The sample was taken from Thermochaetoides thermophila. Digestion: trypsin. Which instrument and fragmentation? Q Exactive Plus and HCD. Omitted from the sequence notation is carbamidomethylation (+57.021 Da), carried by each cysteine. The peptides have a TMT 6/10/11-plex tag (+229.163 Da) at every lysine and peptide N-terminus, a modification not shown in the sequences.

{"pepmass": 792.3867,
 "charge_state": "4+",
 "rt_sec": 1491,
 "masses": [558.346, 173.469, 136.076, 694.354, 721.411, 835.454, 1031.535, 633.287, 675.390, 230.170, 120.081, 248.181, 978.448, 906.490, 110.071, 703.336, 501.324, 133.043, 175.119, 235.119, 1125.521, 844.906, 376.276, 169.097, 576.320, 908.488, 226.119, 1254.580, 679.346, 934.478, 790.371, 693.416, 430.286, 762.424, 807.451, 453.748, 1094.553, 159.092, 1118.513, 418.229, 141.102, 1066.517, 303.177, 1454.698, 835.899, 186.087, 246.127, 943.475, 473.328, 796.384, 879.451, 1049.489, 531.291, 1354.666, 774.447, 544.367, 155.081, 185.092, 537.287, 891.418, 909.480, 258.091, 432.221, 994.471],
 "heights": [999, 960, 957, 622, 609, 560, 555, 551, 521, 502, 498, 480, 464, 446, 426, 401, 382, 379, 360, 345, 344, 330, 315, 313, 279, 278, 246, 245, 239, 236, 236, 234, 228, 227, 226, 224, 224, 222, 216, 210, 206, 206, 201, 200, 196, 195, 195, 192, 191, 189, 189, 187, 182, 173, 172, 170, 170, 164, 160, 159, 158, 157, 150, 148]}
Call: TVAGYNACINANPHTVCGETIYVEQR (99%)
Modifications: only the fixed ones
Precursor mass error: +0.1 ppm
Bond coverage: 19 of 25
Protein's organism: Chaetomium thermophilum
Precursor neutral mass: 3165.518 Da
Annotated peaks:
m/z 110.071: H immonium
m/z 133.043: C(cam) immonium
m/z 136.076: Y immonium
m/z 175.119: y1
m/z 186.087: internal-NA
m/z 230.170: whole tag
m/z 235.119: internal-PH
m/z 303.177: y2
m/z 430.286: b2
m/z 432.221: y3
m/z 473.328: a3
m/z 501.324: b3
m/z 531.291: y4
m/z 558.346: b4
m/z 693.416: a5
m/z 694.354: y5
m/z 721.411: b5
m/z 796.384: y13++
m/z 835.454: b6
m/z 835.899: y14-H2O++
m/z 844.906: y14++
m/z 906.490: b7
m/z 908.488: y7
m/z 994.471: y17++
m/z 1049.489: b8-NH3
m/z 1066.517: b8
m/z 1094.553: y9
m/z 1254.580: y10
m/z 1454.698: y12